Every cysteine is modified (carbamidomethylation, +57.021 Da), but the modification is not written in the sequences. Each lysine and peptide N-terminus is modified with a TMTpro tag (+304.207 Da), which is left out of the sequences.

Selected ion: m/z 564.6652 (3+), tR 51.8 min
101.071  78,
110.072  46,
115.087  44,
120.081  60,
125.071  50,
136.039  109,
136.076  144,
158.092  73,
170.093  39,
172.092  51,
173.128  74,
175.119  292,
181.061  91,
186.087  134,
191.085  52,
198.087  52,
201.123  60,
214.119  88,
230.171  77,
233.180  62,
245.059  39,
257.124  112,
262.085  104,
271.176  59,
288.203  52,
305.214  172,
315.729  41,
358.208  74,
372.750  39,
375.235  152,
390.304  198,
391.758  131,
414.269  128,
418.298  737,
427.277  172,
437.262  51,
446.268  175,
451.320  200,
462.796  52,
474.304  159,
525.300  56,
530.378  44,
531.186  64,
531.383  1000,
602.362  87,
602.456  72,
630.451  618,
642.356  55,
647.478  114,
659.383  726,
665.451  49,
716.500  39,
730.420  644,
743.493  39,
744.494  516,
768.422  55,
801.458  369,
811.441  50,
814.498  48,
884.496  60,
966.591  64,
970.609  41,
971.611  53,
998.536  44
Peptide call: ILVNM(+15.99)AAGQVSIR, probability 99%
Elemental formula: C67[13C]7H131N19[15N]2O21S | Intensity explained: 73% | From protein: 3-oxoacyl-[acyl-carrier-protein] synthase, mitochondrial (OXSM, Q9NWU1) | Protein positions: 183-195 | Measured neutral mass: 1690.974 Da | Residues whose order the peaks leave open: none
Annotation:
175.12 y1
288.20 y2
375.24 y3
474.30 y4
602.36 y5
659.38 y6
730.42 y7
801.46 y8
418.30 b1
531.38 b2
630.45 b3
744.49 b4
158.09 y1-17
271.18 y2-17
358.21 y3-17
642.36 y6-17
884.50 y9-64
998.54 y10-64
390.30 a1
602.46 a3
716.50 a4
173.13 internal SI-28
186.09 internal GQ
201.12 internal SI
214.12 internal VN
257.12 internal AGQ
262.09 internal NM(+15.99)
101.07 immonium Q
305.21 whole tag

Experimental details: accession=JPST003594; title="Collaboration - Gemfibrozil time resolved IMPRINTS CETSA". Sample source (organism): Homo sapiens. Time-resolved IMPRINTS-CETSA (thermal shift proteomics) study of PC3 prostate cancer cells treated with 1 mM gemfibrozil, to find proteins whose thermal stability changes over time after treatment. DMSO control and four treatment times (30 min, 2 h, 6 h, 12 h) in three biological replicates were TMT16-multiplexed per heating temperature and fractionated before LC-MS. The sample: strain: PC3; fraction: 17. The proteins were cleaved with trypsin. The instrument in this experiment was Q Exactive; ions were fragmented by HCD.